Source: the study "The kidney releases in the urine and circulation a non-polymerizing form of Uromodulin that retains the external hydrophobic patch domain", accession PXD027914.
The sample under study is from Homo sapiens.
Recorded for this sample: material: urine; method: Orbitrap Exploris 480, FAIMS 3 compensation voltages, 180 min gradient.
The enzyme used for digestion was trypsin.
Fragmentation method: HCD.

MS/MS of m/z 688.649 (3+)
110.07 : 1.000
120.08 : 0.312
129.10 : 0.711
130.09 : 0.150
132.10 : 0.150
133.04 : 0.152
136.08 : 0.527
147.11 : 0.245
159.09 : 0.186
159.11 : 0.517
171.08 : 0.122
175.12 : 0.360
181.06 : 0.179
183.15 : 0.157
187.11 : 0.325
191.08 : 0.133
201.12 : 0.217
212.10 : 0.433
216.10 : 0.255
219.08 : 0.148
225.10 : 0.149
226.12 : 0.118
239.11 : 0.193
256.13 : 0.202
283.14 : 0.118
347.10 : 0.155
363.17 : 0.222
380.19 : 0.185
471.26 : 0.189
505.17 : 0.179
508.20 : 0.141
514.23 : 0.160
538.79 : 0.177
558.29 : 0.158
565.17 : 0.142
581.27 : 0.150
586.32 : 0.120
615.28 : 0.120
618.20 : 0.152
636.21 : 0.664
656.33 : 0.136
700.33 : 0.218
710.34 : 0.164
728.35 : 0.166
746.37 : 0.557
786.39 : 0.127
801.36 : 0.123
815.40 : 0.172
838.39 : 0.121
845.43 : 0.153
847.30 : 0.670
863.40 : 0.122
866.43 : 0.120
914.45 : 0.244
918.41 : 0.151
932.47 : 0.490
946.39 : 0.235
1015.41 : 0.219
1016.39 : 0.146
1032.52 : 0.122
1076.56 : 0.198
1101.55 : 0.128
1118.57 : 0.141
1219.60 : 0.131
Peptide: MSGEC(cam)APNVSVSVSTSHTTI
Match confidence: 0.99
Lower-ranked matches: none
Modified residues: carbamidomethylation on C5
Calculated monoisotopic mass: 2062.9300 Da
Share of listed intensity explained: 40%
Bonds covered: 11 of 19
Neutral mass: 2062.925 Da
Residues whose order the peaks leave open: M1-S2, G3-C5, P7-N8, S10-V11, S14-T15, H17-T19
Annotation: y1 = 132.10; y4 = 471.26; y5 = 558.29; y7 = 746.37; y8 = 845.43; y9 = 932.47; y11 = 1118.57; b2 = 219.08; b5 = 565.17; b6 = 636.21; b8 = 847.30; b9 = 946.39; y7-H2O = 728.35; y9-H2O = 914.45; b6-H2O = 618.20; b10-H2O = 1015.41; b10-NH3 = 1016.39; a2 = 191.08; int. GEC(cam) = 347.10; immonium H = 110.07; immonium C(cam) = 133.04